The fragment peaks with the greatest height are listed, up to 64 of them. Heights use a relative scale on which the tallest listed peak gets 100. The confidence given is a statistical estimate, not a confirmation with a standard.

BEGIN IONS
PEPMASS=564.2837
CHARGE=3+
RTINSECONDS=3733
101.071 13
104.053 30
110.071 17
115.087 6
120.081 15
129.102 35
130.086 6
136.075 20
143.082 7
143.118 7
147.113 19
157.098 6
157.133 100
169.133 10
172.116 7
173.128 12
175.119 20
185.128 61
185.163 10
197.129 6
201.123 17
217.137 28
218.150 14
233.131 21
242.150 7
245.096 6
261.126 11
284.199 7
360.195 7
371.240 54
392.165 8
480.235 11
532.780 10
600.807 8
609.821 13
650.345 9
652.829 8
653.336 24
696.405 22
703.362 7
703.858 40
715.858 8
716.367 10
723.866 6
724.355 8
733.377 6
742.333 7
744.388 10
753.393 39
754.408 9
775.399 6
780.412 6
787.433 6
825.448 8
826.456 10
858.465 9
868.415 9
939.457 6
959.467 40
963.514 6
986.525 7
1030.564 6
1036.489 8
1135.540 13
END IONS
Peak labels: 101.071 (imm. Q); 104.053 (imm. M); 129.102 (y1-H2O+); 130.086 (y1-NH3+); 147.113 (y1+); 197.129 (b2-CH4SO+); 201.123 (y2-NH3+); 218.150 (y2+); 233.131 (a2+); 261.126 (b2+); 392.165 (b3+); 480.235 (y8++); 600.807 (y10++); 650.345 (y11++); 715.858 (y12++); 733.377 (y6+); 959.467 (y8+)
Peptide: M[+15.9949]LMVLQPEKEEEAK 75%; MLM[+15.9949]VLQPEKEEEAK 25%
The site of the modification is ambiguous.
Observed mass: 1689.829 Da
Likely interfering peptide: AIVTSGPTHEPIDPVR, charge 3, m/z 563.64; its peaks: 175.119 (y1+); 185.128 (b2+); 284.199 (b3+); 371.240 (y3+); 696.405 (y6+); 825.448 (y7+)

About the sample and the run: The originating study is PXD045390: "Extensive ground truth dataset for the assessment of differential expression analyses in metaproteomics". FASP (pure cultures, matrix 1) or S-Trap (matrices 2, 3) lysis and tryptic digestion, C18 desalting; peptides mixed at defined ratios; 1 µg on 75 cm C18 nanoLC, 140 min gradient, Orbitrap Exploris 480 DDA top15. The sample was digested using trypsin. The spectra come from Orbitrap Exploris 480, and fragmentation was by HCD.